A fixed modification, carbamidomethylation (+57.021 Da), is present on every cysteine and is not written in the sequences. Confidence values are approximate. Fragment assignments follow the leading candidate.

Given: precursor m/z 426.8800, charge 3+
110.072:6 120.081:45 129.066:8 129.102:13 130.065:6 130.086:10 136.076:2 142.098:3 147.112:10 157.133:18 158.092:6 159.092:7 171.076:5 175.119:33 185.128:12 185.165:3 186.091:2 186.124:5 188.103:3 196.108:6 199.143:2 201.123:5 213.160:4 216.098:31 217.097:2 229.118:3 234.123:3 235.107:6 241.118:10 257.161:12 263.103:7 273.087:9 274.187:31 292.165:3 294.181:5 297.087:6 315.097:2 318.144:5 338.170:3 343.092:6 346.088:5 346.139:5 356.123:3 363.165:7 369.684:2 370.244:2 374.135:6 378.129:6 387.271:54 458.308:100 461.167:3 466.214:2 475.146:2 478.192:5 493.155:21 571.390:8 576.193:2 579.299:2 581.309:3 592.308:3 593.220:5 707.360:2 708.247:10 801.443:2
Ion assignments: y1 175.119; y2 274.187; y3 387.271; y4 458.308; y5 571.390; y7 801.443; b2 216.098; b3 363.165; b4 478.192; b5 593.220; b6 708.247; y1-NH3 158.092; y2-NH3 257.161; y3-NH3 370.244; b3-NH3 346.139; b4-NH3 461.167; b5-NH3 576.193; a2 188.103; internal IA-CO 157.133; internal IA 185.128; internal LV-CO 185.165; internal DI-CO 201.123; internal LV 213.160; internal DI 229.118; internal FD-CO 235.107; internal FD 263.103; internal DN(+0.98)D 346.088; internal FDN(+0.98) 378.129; internal FDN(+0.98)D 493.155; immonium F 120.081
Rank 1: TNFDN(+0.98)DIALVR
Est. probability: 0.99
PTMs: deamidation on N5; Molecular formula: C55H87N15O20; Monoisotopic mass: 1277.6252 Da; Explained intensity: 73%; Backbone bonds with an ion: 9 of 10; Protein match: Complement C1s subcomponent (C1S, P09871); Protein's organism: Homo sapiens; Measured neutral mass: 1277.618 Da; Residues whose order the peaks leave open: T1-N2

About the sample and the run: Material from Homo sapiens was analysed. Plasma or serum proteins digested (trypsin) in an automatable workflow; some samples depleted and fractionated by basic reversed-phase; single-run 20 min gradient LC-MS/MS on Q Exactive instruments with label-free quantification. Sample details: extract: depleted plasma, basic reversed-phase peptide fraction; fraction: 4. The digestion used trypsin. Fragmentation by HCD.